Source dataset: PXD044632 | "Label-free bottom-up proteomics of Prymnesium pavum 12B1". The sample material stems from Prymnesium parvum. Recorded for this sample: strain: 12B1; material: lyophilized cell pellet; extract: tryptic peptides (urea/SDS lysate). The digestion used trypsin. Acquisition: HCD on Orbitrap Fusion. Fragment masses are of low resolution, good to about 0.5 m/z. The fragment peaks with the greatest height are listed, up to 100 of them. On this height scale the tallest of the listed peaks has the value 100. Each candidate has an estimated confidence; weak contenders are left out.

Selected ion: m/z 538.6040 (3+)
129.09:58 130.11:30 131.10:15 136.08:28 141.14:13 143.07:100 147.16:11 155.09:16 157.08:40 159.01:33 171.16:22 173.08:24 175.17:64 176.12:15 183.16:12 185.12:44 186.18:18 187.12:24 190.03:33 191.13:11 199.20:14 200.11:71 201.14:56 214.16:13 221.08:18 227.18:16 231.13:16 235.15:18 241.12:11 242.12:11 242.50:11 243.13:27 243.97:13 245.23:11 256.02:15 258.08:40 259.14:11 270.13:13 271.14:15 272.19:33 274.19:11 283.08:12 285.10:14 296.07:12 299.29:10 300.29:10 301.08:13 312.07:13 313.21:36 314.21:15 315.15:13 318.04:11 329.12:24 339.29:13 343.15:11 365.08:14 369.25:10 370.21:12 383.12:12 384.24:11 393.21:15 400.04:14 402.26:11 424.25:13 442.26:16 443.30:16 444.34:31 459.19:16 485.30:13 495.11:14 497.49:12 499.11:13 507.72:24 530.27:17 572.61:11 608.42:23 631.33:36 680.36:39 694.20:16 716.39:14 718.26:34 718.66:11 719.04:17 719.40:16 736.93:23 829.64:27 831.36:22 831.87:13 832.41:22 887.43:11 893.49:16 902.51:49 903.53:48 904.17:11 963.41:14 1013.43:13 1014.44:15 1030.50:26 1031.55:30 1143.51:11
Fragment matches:
175.17: y1
393.21: y3
631.33: y5
718.26: y6
831.36: y7
902.51: y8
1030.50: y9
1143.51: y10
143.07: b2
200.11: b3
271.14: b4
157.08: y1-H2O
243.13: a4
Assignment: AAGAEALQALSHTSMR (confidence 99%)
Modifications: none | Theoretical neutral mass: 1612.7991 Da | Mass error: -5.6 ppm | Intensity explained: 24% | Cleavages seen: 11 of 15 | From protein: Selenide, water dikinase (AB1Y20_008423, A0AB34IT71) | Protein positions: 519-534 | Species: Prymnesium parvum | Precursor neutral mass: 1612.790 Da